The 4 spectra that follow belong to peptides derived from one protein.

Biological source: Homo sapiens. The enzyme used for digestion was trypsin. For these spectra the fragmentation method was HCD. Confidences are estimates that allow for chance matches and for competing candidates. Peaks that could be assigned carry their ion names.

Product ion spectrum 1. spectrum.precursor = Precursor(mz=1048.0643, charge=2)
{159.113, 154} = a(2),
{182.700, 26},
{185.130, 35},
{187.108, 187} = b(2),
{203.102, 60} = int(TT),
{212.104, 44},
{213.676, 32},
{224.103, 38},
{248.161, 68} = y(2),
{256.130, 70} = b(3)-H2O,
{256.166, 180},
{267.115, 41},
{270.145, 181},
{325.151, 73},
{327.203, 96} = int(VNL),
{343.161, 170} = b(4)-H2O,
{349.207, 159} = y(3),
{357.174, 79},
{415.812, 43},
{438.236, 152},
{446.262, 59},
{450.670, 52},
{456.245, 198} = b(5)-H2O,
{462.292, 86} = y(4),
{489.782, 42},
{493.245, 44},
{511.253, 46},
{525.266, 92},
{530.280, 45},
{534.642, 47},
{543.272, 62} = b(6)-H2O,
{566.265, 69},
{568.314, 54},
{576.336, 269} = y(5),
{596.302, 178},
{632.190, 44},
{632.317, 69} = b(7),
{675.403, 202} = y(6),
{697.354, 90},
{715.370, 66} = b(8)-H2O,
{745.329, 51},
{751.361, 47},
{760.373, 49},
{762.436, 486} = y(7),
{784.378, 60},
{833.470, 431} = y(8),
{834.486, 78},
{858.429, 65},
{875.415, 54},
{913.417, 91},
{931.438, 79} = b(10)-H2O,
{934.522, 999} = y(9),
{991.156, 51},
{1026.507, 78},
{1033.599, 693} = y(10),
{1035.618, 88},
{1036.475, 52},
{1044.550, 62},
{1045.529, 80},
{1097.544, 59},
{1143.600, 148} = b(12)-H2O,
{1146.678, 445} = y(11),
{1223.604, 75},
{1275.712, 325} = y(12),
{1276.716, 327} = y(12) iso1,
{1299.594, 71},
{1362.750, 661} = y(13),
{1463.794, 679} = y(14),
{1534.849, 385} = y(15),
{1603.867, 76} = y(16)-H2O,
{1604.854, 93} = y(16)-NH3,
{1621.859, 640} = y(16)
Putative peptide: SVSSLSATSELVTASVNLTTK [very strong, 99%]

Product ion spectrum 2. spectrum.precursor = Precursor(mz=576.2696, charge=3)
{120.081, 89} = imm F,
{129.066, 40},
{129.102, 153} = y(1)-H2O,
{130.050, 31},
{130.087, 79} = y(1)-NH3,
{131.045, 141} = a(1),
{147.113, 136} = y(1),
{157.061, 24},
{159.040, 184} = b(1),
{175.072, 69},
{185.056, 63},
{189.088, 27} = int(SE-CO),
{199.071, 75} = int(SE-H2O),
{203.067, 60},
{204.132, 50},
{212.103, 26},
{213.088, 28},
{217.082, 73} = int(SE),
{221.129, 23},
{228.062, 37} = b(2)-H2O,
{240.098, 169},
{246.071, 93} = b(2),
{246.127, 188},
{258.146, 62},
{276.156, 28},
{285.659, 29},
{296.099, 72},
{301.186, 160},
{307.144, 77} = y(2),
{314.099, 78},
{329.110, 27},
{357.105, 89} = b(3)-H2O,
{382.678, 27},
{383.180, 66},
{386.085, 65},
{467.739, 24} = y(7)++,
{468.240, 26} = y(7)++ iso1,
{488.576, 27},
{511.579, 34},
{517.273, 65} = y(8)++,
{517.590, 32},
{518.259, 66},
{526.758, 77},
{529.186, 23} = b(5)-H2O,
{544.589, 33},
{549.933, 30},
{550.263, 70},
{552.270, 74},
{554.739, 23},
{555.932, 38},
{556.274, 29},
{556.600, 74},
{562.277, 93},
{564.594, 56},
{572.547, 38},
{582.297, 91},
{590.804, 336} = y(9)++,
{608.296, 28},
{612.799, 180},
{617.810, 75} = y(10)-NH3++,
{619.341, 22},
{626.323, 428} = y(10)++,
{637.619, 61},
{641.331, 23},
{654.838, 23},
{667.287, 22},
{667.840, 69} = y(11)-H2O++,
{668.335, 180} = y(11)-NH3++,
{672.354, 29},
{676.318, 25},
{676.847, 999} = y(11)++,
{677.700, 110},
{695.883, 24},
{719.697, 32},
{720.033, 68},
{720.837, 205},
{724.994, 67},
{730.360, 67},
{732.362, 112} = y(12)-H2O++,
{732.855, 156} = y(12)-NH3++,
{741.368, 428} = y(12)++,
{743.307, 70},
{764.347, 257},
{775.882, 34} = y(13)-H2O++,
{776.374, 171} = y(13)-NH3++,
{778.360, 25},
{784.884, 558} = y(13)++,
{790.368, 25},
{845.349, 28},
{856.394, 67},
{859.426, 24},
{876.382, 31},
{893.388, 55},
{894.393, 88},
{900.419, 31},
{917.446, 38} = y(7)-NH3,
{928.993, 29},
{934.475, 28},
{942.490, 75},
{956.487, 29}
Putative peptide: (carb)-DSETAFVSRNRNC(cam)K [very strong, 99%]

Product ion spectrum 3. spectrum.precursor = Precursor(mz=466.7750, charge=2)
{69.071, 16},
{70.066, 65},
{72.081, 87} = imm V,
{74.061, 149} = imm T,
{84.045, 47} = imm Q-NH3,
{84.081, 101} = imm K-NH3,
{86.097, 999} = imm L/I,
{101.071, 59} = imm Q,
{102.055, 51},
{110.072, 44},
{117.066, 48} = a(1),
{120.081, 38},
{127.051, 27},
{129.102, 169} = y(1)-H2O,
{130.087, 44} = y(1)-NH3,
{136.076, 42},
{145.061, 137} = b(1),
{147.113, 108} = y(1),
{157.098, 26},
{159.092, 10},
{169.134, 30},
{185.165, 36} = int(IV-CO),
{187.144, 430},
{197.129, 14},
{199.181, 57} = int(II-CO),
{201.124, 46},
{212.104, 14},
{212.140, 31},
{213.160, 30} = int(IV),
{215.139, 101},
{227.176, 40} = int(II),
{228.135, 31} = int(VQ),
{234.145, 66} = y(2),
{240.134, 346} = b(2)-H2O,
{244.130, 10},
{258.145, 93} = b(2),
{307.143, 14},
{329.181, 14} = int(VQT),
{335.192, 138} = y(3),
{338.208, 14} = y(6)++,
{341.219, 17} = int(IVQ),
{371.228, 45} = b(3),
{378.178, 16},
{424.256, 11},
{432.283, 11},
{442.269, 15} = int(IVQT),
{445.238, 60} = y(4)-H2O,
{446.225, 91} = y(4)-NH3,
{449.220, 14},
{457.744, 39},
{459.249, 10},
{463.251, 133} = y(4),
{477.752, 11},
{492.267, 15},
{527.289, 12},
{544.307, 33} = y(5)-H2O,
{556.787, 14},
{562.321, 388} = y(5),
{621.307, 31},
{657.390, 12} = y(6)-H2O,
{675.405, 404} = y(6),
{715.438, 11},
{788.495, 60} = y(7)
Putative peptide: (carb)-TIIVQTSK [very strong, 99%]

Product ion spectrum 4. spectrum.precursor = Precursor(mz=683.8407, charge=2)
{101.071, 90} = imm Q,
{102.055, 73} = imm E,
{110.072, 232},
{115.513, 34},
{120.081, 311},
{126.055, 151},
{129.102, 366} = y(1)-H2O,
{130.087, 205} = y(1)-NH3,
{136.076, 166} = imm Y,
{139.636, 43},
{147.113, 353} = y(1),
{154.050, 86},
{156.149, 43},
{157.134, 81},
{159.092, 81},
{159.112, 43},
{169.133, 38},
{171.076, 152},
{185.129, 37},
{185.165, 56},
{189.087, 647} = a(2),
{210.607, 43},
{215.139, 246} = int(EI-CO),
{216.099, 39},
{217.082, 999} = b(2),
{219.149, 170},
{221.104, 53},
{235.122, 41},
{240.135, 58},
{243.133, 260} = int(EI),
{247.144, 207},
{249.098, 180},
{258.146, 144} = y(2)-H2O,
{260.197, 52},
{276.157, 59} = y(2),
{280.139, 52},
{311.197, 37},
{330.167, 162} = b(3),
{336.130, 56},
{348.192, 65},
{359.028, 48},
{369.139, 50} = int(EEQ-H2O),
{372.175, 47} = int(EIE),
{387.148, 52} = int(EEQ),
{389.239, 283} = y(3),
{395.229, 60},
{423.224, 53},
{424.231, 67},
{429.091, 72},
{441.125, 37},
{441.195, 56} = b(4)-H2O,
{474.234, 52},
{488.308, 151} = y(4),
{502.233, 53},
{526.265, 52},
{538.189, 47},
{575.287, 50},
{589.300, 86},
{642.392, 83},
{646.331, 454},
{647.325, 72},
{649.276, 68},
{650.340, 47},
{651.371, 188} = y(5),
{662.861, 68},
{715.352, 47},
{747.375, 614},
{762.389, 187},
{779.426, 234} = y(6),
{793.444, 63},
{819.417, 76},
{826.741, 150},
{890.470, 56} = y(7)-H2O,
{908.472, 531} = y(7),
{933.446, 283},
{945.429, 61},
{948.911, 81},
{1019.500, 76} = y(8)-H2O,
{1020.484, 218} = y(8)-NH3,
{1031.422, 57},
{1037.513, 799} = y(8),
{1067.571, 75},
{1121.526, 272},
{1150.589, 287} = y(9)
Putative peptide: SEIEEQYVLEK [very strong, 99%]

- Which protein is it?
  Zinc finger protein 518A (ZNF518A, Q6AHZ1).

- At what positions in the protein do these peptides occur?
  SVSSLSATSELVTASVNLTTK (549-569), SEIEEQYVLEK (714-724), TIIVQTSK (929-936), DSETAFVSRNRNCK (1265-1278).

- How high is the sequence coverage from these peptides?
  Coverage by residue: 54 of 1483 (4%).